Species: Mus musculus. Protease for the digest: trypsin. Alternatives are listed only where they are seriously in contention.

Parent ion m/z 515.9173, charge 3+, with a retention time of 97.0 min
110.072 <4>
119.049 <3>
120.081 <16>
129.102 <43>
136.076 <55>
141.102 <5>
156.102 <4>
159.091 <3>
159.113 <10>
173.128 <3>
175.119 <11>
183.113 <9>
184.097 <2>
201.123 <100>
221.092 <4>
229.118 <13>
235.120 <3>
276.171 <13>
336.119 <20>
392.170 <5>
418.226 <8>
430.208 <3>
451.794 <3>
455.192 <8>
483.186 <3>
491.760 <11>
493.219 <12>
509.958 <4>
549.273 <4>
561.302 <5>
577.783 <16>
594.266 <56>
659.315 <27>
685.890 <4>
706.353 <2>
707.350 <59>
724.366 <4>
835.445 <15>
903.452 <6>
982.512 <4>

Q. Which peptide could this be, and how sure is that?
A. DLYGDFKITTC[+57.0215]GR
Conf.: 0.99

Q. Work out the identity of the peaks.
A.
m/z 175.119: y1 +R
m/z 392.170: y3 +C[+57.0215]G
m/z 493.219: y4 +T
m/z 594.266: y5 +T
m/z 707.350: y6 +I
m/z 835.445: y7 +K
m/z 418.226: y7 2+
m/z 982.512: y8 +F
m/z 491.760: y8 2+
m/z 549.273: y9 2+ +D
m/z 659.315: y11 2+ +YG
m/z 229.118: b2 +DL
m/z 577.783: b10 2+
m/z 201.123: a2
m/z 221.092: int YG
m/z 276.171: int FK
m/z 336.119: int YGD
m/z 483.186: int YGDF
m/z 120.081: imm F
m/z 136.076: imm Y

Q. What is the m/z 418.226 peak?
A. The ion observed at m/z 418.226 is y7 2+. It represents the last 7 residues (KITTCGR), charge 2+.